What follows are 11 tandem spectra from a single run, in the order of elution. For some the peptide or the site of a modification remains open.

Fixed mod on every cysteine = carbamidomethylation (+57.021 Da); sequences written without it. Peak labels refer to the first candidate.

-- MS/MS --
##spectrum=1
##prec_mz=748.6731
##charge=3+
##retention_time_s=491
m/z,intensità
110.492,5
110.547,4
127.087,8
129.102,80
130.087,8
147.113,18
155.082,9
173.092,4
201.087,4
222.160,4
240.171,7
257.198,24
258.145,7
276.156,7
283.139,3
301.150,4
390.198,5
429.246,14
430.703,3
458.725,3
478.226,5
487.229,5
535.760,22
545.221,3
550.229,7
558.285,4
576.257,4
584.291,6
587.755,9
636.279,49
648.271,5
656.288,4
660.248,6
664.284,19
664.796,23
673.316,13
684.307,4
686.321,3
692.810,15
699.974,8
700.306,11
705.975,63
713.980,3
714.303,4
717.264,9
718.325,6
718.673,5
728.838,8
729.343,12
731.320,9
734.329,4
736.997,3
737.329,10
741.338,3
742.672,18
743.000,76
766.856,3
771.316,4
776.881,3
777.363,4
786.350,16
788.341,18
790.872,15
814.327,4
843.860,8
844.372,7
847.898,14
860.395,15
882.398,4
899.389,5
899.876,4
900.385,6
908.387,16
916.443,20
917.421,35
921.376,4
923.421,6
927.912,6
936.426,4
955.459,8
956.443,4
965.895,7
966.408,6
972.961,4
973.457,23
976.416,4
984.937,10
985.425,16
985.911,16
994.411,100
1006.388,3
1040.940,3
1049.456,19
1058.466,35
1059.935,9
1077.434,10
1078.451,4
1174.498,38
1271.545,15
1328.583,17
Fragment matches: no ion series assigned
Candidate peptides: unassigned

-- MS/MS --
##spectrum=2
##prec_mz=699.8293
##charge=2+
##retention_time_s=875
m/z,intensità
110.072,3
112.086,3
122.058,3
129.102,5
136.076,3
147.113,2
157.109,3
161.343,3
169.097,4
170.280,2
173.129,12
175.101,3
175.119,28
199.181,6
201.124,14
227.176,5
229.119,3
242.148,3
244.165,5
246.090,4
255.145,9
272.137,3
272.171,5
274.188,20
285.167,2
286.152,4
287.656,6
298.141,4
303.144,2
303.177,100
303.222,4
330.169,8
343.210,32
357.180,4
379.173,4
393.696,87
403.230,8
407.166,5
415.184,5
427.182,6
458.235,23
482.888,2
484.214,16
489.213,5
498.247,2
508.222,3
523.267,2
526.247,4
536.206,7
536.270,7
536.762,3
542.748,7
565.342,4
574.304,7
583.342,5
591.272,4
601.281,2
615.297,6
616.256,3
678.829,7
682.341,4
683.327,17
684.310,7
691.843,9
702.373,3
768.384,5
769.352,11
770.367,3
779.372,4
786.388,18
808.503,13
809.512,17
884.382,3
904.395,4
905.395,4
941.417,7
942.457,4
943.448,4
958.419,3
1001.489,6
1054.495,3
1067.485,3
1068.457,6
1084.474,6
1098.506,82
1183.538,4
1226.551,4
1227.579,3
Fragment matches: no ion series assigned
Candidate peptides: no reliable match

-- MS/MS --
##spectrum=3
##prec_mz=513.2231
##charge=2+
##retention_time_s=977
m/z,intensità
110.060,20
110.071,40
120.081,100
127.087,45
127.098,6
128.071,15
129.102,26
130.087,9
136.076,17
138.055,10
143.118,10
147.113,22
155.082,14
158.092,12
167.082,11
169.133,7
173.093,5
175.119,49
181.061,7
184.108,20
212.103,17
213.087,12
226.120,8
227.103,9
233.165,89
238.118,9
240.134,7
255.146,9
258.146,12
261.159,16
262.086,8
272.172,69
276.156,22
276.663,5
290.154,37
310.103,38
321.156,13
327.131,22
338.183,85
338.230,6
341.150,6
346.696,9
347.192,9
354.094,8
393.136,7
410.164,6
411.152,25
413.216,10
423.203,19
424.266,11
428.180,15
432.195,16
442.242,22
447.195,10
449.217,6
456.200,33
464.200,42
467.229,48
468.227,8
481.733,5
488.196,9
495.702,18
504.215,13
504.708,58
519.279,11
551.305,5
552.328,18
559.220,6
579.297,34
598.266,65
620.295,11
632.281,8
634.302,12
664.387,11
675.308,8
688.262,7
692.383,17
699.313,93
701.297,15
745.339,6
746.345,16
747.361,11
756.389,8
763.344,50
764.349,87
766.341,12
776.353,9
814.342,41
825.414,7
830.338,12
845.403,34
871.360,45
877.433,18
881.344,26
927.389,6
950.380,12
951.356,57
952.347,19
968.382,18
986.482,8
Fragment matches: no ion series assigned
Candidate peptides: none found

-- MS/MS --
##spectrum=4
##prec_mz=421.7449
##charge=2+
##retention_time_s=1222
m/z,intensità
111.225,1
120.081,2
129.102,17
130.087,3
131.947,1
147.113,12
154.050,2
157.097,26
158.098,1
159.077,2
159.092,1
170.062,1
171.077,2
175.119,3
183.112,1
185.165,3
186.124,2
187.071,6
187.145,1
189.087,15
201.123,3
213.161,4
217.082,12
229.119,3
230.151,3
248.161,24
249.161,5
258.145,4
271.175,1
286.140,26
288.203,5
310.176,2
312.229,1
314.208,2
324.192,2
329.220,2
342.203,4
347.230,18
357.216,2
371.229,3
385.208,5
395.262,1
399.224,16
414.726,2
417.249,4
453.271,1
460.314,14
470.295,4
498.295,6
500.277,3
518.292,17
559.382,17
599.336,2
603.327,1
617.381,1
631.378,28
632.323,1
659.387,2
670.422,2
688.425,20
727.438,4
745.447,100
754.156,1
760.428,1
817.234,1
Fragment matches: no ion series assigned
Candidate peptides: none found

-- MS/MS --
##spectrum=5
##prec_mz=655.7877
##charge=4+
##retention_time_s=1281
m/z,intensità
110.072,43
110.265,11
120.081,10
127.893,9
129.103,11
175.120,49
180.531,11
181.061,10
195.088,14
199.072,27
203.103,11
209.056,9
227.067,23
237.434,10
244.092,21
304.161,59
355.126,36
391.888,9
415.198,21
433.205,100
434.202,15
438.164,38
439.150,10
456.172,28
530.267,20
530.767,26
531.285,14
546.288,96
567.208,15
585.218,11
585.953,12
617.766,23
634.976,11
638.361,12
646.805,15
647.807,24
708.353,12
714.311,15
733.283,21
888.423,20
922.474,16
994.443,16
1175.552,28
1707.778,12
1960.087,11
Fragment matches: no ion series assigned
Candidate peptides: not identified

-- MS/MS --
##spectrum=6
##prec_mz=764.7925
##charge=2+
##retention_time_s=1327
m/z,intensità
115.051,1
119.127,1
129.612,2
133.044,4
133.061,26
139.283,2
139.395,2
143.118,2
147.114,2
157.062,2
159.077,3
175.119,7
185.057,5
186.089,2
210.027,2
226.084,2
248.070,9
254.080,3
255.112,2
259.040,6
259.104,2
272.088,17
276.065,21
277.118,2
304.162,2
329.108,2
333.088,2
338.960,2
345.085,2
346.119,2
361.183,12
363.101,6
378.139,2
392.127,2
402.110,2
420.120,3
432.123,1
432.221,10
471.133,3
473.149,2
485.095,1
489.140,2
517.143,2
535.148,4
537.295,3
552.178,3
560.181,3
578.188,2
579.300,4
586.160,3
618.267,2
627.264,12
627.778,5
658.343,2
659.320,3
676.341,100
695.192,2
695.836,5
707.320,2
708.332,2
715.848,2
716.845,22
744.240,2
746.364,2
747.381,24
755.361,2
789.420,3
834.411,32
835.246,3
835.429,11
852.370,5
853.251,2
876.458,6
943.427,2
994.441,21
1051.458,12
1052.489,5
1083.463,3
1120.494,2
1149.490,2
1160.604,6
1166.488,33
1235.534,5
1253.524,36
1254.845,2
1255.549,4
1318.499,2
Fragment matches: no ion series assigned
Candidate peptides: unidentified

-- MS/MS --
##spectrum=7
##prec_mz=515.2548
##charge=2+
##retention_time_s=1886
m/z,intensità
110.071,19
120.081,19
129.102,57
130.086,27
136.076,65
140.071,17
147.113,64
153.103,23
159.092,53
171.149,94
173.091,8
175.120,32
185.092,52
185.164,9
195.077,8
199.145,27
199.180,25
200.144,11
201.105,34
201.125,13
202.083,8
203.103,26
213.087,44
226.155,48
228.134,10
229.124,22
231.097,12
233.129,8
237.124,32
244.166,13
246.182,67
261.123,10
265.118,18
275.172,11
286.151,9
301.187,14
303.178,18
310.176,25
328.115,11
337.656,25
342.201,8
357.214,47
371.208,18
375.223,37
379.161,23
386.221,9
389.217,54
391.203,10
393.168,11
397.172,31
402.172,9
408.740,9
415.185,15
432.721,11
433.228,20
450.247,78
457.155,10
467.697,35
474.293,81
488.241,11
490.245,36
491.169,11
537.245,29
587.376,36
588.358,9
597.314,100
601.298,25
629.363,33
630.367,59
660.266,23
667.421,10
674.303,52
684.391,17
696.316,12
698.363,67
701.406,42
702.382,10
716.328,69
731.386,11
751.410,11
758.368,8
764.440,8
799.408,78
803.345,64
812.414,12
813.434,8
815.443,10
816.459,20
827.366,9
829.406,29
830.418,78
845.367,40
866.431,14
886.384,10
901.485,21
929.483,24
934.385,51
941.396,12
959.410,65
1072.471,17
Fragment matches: no ion series assigned
Candidate peptides: no confident match
A peptide near this m/z would explain some peaks: KPYPDDENLVEVK (3+), giving 147.113 -> y1, 226.155 -> b2, 246.182 -> y2, 375.223 -> y3, 389.217 -> b3, 474.293 -> y4, 587.376 -> y5, 601.298 -> b5, 716.328 -> b6, 845.367 -> b7, 959.410 -> b8

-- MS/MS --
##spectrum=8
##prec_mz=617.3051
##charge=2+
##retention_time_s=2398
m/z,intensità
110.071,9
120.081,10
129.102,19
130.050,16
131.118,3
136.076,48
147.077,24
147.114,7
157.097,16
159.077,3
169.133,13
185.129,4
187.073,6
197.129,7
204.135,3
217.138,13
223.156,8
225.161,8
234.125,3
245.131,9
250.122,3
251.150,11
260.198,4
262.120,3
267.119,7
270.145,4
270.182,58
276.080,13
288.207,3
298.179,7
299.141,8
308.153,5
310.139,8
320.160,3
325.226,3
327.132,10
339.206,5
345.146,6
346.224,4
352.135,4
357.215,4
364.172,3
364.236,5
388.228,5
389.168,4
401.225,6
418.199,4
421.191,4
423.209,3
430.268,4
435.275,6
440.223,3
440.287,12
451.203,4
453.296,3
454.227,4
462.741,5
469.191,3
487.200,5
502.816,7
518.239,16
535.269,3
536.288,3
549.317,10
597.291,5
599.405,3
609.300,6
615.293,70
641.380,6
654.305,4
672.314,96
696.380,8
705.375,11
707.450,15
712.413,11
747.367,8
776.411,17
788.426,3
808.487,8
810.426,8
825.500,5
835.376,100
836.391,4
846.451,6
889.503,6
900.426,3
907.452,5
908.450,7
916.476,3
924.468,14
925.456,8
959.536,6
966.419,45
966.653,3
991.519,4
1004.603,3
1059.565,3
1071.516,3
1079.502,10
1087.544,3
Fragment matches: no ion series assigned
Candidate peptides: no peptide assigned
A peptide near this m/z would explain some peaks: GVLMYGPPGCGK (2+), giving 147.114 -> y1, 157.097 -> b2, 204.135 -> y2, 270.182 -> b3, 401.225 -> b4, 518.239 -> y5, 615.293 -> y6, 672.314 -> y7, 835.376 -> y8, 966.419 -> y9, 1079.502 -> y10

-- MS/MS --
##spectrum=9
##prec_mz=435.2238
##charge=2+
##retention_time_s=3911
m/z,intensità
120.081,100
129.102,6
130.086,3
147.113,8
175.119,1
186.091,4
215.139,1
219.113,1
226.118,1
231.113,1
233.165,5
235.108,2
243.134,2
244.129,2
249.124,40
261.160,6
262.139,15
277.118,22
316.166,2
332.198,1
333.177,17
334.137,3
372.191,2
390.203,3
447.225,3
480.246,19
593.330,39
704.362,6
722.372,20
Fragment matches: 147.113 -> y1, 262.139 -> y2, 333.177 -> y3, 480.246 -> b5, 129.102 -> y1-H2O, 130.086 -> y1-NH3, 244.129 -> y2-H2O, 372.191 -> y4-H2O
Candidate peptides:
* (pyro)-QLPSAGADK, moderate

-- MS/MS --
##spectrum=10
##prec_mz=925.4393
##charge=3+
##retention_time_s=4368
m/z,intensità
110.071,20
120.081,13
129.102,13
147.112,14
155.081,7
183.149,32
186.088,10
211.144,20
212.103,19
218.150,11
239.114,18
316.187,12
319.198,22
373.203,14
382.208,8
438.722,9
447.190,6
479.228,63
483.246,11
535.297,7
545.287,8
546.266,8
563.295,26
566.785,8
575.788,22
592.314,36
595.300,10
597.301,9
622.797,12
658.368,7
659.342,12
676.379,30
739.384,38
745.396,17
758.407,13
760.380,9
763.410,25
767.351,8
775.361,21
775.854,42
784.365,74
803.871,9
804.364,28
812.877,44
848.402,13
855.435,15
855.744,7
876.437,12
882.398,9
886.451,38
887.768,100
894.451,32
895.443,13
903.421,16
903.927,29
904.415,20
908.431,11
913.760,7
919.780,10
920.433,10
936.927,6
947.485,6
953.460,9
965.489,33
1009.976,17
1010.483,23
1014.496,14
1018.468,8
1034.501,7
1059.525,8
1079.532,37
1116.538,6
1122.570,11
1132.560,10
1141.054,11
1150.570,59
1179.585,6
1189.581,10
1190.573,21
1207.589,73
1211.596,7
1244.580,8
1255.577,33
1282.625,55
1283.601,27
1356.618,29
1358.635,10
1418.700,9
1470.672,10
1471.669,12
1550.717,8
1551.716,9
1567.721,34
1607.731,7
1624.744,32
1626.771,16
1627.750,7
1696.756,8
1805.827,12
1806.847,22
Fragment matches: no ion series assigned
Candidate peptides: no confident match

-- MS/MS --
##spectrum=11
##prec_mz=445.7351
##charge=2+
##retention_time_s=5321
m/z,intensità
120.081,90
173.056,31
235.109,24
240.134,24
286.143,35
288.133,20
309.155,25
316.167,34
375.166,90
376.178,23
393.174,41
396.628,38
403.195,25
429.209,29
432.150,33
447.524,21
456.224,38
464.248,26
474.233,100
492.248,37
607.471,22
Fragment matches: 492.248 -> y4, 456.224 -> b5
Candidate peptides:
* GGRQGYPR, weak

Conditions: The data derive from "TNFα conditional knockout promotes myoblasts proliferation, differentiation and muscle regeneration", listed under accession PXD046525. The specimen is from Mus musculus. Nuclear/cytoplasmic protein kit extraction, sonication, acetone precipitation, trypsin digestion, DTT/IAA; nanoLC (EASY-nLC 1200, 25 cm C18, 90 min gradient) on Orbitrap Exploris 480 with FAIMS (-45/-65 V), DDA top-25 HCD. Sample details: material: primary myoblasts; genotype: floxed control (Tnf flox); time: 2 days differentiation; extract: cytoplasmic protein fraction. The proteins underwent trypsin digestion. The peptide ions were fragmented by HCD; the mass spectrometer was Orbitrap Exploris 480.